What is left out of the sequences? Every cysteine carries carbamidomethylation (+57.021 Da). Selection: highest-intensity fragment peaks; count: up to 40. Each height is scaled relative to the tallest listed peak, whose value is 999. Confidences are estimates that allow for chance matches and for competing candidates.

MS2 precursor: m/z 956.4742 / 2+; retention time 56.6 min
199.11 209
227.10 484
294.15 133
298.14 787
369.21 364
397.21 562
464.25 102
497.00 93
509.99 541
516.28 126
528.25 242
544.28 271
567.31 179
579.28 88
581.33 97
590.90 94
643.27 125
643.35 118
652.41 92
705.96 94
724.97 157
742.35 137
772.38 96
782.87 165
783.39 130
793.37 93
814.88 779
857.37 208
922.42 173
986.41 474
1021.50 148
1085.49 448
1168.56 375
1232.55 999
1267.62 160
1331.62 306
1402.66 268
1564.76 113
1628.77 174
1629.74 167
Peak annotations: 294.15 -> y2; 528.25 -> y4; 643.27 -> y5; 742.35 -> y6; 857.37 -> y7; 986.41 -> y8; 1085.49 -> y9; 1232.55 -> y10; 1331.62 -> y11; 1402.66 -> y12; 1628.77 -> y14; 814.88 -> y14 2+; 581.33 -> b6; 464.25 -> y4-CH4SO; 579.28 -> y5-CH4SO; 793.37 -> y7-CH4SO; 922.42 -> y8-CH4SO; 1168.56 -> y10-CH4SO; 1267.62 -> y11-CH4SO; 1564.76 -> y14-CH4SO; 199.11 -> int(PE-CO); 227.10 -> int(PE); 298.14 -> int(PEA); 397.21 -> int(GIPE); 544.28 -> int(PEAVF); 643.35 -> int(PEAVFV)
Putative peptide: LGIPEAVFVEDVDSFM[+15.9949]K, confident
Monoisotopic mass: 1910.9336 Da
Matched intensity: 76%
Backbone bonds with an ion: 11 of 16
Taxon: Homo sapiens
Order not fixed by the main ion series: L1-I3, P4-E5, S14-F15, M16-K17

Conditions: Origin (species): Homo sapiens. Fragmented using HCD.